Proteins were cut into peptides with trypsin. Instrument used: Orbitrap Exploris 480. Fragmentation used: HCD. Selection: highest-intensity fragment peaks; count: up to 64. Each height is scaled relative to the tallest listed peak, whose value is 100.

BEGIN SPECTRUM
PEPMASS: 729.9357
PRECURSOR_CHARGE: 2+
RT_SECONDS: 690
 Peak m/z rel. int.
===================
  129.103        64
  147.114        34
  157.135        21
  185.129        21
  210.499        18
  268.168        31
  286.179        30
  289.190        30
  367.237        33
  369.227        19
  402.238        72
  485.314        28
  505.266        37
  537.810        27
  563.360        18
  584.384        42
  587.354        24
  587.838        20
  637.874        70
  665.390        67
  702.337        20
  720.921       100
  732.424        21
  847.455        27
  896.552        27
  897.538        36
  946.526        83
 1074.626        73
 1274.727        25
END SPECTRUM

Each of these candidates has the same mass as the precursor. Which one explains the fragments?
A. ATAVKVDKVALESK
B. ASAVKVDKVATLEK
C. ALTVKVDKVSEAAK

Candidate C. In terms of matched b and y ions, the counts are 1 for A, 1 for B and 13 for C.

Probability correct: 0.99
Ion assignments: 129.103: y1-H2O; 147.114: y1; 157.135: a2; 185.129: b2; 268.168: b3-H2O; 286.179: b3; 289.190: y3; 367.237: b4-H2O; 505.266: y5; 537.810: y10 2+; 587.354: y11 2+; 637.874: y12 2+; 720.921: parent-H2O 2+; 732.424: y7; 847.455: y8; 946.526: y9; 1074.626: y10; 1274.727: y12